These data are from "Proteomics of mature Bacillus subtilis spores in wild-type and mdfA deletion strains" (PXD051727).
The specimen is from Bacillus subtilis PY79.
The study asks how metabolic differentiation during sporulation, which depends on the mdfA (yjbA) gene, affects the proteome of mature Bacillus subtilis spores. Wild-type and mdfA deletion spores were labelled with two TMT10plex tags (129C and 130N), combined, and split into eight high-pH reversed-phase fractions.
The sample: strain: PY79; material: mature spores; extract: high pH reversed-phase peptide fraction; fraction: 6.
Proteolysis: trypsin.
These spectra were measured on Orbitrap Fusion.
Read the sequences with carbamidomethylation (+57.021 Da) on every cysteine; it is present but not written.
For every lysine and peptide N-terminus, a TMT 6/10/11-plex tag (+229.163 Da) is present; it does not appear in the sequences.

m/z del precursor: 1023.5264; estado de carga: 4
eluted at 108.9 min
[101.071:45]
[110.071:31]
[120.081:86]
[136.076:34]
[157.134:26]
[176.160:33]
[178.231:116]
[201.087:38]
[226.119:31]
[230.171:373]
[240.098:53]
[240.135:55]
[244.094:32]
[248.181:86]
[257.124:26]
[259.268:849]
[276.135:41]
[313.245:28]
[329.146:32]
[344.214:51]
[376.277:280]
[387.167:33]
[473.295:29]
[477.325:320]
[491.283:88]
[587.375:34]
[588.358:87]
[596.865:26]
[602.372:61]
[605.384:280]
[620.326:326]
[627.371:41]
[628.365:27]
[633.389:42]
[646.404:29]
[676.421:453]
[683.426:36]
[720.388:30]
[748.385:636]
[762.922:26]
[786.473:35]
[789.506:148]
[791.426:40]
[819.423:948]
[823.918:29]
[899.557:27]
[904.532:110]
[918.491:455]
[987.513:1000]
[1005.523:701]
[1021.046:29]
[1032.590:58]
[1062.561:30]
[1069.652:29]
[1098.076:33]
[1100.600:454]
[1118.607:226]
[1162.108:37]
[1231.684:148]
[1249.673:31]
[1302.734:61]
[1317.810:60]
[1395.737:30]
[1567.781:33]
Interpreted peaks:
- 101.071: Imm-Q
- 120.081: Imm-F
- 201.087: int(AE)
- 230.171: cleaved tag
- 244.094: int(QD)
- 276.135: int(QF)
- 329.146: int(EQA)
- 344.214: b1
- 376.277: y1
- 477.325: y2
- 491.283: b2
- 587.375: y3-H2O
- 588.358: y3-NH3
- 605.384: y3
- 620.326: b3
- 676.421: y4
- 720.388: a4
- 748.385: b4
- 789.506: y5
- 791.426: a5
- 819.423: b5
- 904.532: y6
- 918.491: b6
- 987.513: b7-H2O
- 1005.523: b7
- 1032.590: y7
- 1100.600: b8-H2O
- 1118.607: b8
- 1231.684: b9
- 1302.734: b10
- 1395.737: y10
- 1567.781: y12
Proposed sequence: NFEQAVSIIAEQFQAM[Oxidation]KNGDFSEQDIAQTK
Chance of being right: 99%
Molecular formula: C171[13C]12H287N42[15N]3O58S
Error: -3.9 ppm
Cleavages seen: 19 of 29
Protein match: Probable inactive metalloprotease YmfF (ymfF, O31764)
Protein's organism: Bacillus subtilis